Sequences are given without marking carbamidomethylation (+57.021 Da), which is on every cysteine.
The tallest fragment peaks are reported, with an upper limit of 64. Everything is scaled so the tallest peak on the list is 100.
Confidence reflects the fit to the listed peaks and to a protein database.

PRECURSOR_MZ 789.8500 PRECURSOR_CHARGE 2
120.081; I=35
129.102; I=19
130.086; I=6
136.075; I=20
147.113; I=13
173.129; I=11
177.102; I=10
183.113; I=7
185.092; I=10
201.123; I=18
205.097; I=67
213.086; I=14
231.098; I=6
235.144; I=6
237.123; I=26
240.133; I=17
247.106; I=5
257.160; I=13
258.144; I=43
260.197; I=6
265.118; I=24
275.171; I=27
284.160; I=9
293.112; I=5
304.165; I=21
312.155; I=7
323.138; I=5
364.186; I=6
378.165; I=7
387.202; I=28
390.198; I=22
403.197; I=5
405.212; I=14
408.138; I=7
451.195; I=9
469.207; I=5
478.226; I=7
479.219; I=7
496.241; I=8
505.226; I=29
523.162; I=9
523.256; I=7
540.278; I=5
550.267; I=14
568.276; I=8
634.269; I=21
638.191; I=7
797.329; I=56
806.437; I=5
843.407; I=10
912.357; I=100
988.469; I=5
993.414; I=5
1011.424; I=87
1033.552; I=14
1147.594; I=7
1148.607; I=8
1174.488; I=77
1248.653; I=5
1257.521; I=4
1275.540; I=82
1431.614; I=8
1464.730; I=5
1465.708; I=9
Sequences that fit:
- FGVTYVDYEN[+0.9840]DQK - firm, 99%
Elemental formula: C71H99N15O26
Share of listed intensity explained: 83%
Cleavages seen: 12 of 12
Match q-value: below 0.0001
Source protein: beta-glucosidase (SMACR_02293, A0A8S8ZHS7)
Neutral mass: 1577.685 Da
Identified fragments: F immonium at 120.081, y1-18 at 129.102, y1-17 at 130.086, Y immonium at 136.075, y1 at 147.113, internal VT-28 at 173.129, a2 at 177.102, internal VT-18 at 183.113, internal VT at 201.123, b2 at 205.097, internal TY-28 at 237.123, internal TY-18 at 247.106, y2-18 at 257.160, y2-17 at 258.144, internal TY at 265.118, y2 at 275.171, internal YE at 293.112, b3 at 304.165, internal VTY at 364.186, internal YVD at 378.165, b4-18 at 387.202, y3 at 390.198, b4 at 405.212, internal DYE at 408.138, y4 at 505.226, internal DYEN[+0.9840] at 523.162, a5 at 540.278, b5-18 at 550.267, b5 at 568.276, y5 at 634.269, y6 at 797.329, y7 at 912.357, y8-18 at 993.414, y8 at 1011.424, y9 at 1174.488, y10-18 at 1257.521, y10 at 1275.540, y12 at 1431.614

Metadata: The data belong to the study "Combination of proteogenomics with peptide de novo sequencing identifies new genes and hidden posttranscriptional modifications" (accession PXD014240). Source species: Sordaria macrospora. The sample: strain: R19027 (wild type); genotype: wild type; genome: PRJNA391581; material: mycelium; time: 7 days; medium: BMM liquid medium; method: trypsin digestion, pH 8. The peptides result from digestion with trypsin.